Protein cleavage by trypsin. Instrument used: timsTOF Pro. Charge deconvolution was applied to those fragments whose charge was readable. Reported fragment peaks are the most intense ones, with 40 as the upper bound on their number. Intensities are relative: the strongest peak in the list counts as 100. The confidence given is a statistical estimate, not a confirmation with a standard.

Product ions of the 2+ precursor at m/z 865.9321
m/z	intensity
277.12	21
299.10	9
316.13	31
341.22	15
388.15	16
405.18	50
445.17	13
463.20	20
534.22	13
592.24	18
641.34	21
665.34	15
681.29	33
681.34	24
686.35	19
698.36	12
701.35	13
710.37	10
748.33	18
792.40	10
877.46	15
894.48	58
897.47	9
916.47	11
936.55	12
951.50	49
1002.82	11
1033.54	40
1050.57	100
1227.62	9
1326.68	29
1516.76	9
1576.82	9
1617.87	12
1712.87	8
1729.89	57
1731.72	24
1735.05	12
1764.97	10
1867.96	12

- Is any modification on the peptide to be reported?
  No reportable modification.

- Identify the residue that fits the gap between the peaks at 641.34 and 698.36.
  They sit 57.02 apart, and that matches glycine (G) (residue mass 57.02).

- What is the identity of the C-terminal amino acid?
  A = alanine.

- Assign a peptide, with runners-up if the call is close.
  QIVWNGPVGVFEWEA [very high]

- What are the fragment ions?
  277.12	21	int FE
299.10	9	?
316.13	31	int EW
341.22	15	b_3
388.15	16	?
405.18	50	y_3
445.17	13	int EWE
463.20	20	int FEW
534.22	13	y_4
592.24	18	int FEWE
641.34	21	b_5
665.34	15	?
681.29	33	y_5
681.34	24	b_6-NH3
686.35	19	?
698.36	12	b_6
701.35	13	?
710.37	10	?
748.33	18	?
792.40	10	?
877.46	15	b_8-NH3
894.48	58	b_8
897.47	9	?
916.47	11	?
936.55	12	?
951.50	49	b_9
1002.82	11	?
1033.54	40	b_10-NH3
1050.57	100	b_10
1227.62	9	?
1326.68	29	b_12
1516.76	9	?
1576.82	9	?
1617.87	12	?
1712.87	8	?
1729.89	57	?
1731.72	24	?
1735.05	12	?
1764.97	10	?
1867.96	12	?

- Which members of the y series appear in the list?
  y3, y4 and y5.

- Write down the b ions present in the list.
  b3, b5, b6, b8, b9, b10 and b12.

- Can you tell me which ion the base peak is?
  The signal at m/z 1050.57 corresponds to b_10, namely the first 10 residues (QIVWNGPVGV), charge 1+.